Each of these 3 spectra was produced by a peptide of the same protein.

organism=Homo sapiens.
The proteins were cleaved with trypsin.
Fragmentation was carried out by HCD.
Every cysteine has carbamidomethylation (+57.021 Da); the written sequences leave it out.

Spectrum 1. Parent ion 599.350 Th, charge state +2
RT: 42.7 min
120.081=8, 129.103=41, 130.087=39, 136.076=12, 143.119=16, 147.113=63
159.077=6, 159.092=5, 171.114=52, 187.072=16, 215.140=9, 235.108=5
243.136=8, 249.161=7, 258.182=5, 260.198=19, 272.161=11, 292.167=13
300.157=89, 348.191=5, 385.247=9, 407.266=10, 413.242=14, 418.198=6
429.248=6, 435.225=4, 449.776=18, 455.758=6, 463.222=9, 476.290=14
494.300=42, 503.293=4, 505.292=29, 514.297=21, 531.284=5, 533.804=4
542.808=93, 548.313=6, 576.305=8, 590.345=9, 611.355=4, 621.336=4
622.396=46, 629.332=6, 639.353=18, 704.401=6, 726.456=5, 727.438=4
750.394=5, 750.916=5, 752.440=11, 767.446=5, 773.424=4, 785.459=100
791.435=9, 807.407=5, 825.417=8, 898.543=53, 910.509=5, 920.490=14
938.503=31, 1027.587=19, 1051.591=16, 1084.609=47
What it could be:
* LGELYKSFIK - 0.99
Marked peaks:
147.11,y1
260.20,y2
407.27,y3
494.30,y4
622.40,y5
785.46,y6
898.54,y7
449.78,y7^2
1027.59,y8
514.30,y8^2
1084.61,y9
542.81,y9^2
171.11,b2
300.16,b3
413.24,b4
576.31,b5
704.40,b6
791.44,b7
938.50,b8
1051.59,b9
129.10,y1-18
130.09,y1-17
476.29,y4-18
767.45,y6-18
505.29,y8-18^2
533.80,y9-18^2
773.42,b7-18
920.49,b8-18
143.12,a2
272.16,a3
385.25,a4
548.31,a5
910.51,a8
590.35,precursor-18^2
159.08,int GE-28
187.07,int GE
215.14,int EL-28
235.11,int SF
243.14,int EL
292.17,int YK
348.19,int SFI
463.22,int GELY
120.08,Imm-F
136.08,Imm-Y

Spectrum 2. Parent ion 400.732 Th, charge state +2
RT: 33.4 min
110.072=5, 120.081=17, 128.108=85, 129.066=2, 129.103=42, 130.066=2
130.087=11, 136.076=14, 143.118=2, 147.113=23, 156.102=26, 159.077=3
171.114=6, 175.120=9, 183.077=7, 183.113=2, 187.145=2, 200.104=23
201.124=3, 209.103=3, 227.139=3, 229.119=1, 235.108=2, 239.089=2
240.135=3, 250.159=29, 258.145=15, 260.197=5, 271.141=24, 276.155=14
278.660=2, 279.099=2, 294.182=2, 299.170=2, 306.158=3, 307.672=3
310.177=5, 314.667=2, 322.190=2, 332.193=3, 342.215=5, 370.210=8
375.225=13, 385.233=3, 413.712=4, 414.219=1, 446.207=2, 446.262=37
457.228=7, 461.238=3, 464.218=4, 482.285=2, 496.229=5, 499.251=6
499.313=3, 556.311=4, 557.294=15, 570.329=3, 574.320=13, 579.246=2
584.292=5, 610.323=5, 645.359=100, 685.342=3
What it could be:
* [Acetyl]-IAQAVEK - 0.99
Marked peaks:
147.11,y1
276.16,y2
375.23,y3
446.26,y4
574.32,y5
645.36,y6
156.10,b1
227.14,b2
129.10,y1-18
130.09,y1-17
258.15,y2-18
556.31,y5-18
557.29,y5-17
278.66,y5-18^2
314.67,y6-17^2
128.11,a1
143.12,int AV-28
171.11,int AV
200.10,int AQ
201.12,int VE-28
229.12,int VE
271.14,int AQA
299.17,int QAV
370.21,int AQAV

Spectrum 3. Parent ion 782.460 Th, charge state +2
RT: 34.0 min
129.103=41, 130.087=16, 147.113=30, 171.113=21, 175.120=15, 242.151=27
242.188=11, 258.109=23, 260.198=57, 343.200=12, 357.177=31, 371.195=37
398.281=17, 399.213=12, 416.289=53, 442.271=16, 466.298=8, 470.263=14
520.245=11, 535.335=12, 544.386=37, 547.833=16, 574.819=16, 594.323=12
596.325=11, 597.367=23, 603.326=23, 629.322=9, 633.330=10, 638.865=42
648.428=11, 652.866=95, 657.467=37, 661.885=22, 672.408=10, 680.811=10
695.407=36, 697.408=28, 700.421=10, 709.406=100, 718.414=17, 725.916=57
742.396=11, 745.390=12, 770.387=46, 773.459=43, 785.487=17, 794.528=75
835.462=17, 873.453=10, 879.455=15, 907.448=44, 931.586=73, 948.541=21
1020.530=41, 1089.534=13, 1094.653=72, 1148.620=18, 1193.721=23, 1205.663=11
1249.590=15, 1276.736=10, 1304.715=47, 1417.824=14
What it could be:
* IGAEVYHHLKGVIK - 0.99
Marked peaks:
147.11,y1
260.20,y2
416.29,y4
544.39,y5
657.47,y6
794.53,y7
931.59,y8
466.30,y8^2
1094.65,y9
547.83,y9^2
1193.72,y10
597.37,y10^2
661.89,y11^2
697.41,y12^2
725.92,y13^2
171.11,b2
242.15,b3
371.20,b4
470.26,b5
633.33,b6
770.39,b7
907.45,b8
1020.53,b9
1148.62,b10
574.82,b10^2
1205.66,b11
603.33,b11^2
1304.72,b12
652.87,b12^2
709.41,b13^2
129.10,y1-18
130.09,y1-17
242.19,y2-18
398.28,y4-18
594.32,b11-18^2
343.20,a4
442.27,a5
742.40,a7
879.46,a8
773.46,precursor-18^2
258.11,int GAE
357.18,int GAEV

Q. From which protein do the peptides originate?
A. Beta-enolase (ENO3, P13929).

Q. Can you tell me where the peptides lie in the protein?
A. IGAEVYHHLKGVIK (184-197), LGELYKSFIK (276-285), IAQAVEK (328-334).

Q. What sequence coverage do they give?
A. Residues covered: 31; residues in the protein: 434; coverage: 7%.